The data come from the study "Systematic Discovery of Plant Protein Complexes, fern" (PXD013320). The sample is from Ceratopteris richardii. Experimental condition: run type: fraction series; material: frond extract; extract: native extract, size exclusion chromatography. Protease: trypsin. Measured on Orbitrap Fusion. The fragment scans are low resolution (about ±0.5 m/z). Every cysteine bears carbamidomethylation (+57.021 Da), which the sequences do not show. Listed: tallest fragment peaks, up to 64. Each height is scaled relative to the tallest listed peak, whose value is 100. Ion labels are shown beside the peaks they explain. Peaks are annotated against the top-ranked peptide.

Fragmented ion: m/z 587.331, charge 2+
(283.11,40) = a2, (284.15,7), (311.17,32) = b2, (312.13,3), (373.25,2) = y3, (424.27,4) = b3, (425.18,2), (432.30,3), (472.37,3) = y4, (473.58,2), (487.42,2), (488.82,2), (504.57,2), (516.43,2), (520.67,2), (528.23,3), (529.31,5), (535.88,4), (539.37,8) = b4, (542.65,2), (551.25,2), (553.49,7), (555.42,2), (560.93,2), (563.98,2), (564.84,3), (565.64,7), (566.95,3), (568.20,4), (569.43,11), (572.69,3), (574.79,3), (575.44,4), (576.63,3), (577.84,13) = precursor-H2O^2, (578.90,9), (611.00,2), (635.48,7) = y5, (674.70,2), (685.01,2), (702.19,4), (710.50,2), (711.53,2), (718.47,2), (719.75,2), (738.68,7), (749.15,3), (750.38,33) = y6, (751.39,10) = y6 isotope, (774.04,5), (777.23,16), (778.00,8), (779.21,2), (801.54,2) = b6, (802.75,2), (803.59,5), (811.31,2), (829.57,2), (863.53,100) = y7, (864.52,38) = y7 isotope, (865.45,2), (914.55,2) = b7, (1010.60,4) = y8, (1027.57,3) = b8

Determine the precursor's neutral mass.
1172.647 Da [(m/z − 1.00728) × 2].

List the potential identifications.
YFIDYVILK 0.99

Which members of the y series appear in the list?
y3, y4, y5, y6, y7 and y8.

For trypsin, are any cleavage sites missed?
Zero missed sites.